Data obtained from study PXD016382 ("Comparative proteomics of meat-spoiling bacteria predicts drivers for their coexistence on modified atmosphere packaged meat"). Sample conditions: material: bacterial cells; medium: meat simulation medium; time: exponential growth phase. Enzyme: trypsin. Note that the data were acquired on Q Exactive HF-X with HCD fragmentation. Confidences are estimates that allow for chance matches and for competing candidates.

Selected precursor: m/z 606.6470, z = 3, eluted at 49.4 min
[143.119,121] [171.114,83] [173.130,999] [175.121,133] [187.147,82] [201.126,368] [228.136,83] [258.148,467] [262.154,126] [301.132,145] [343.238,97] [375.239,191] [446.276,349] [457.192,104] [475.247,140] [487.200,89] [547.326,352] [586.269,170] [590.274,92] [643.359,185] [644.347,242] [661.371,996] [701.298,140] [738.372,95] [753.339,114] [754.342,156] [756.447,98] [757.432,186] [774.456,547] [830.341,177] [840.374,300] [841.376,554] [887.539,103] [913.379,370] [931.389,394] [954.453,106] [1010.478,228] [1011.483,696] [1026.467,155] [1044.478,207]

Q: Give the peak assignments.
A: 175.121 is y1, 262.154 is y2, 375.239 is y3, 446.276 is y4, 547.326 is y5, 661.371 is y6, 774.456 is y7, 887.539 is y8, 301.132 is b2, 487.200 is b4, 586.269 is b5, 701.298 is b6, 830.341 is b7, 931.389 is b8, 1044.478 is b9, 643.359 is y6-H2O, 644.347 is y6-NH3, 756.447 is y7-H2O, 757.432 is y7-NH3, 913.379 is b8-H2O, 457.192 is b8-H2O^2, 1026.467 is b9-H2O, 143.119 is int(AV-CO), 171.114 is int(AV), 228.136 is int(LN)

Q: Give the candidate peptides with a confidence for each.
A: YHDAVDETLLNTAISR, 0.99
Probable co-eluting peptide: SLGLSYDWNR, charge 2, m/z 605.80; its peaks: 201.126 is b2, 258.148 is b3, 475.247 is y3, 590.274 is y4, 753.339 is y5, 840.374 is y6, 1010.478 is y8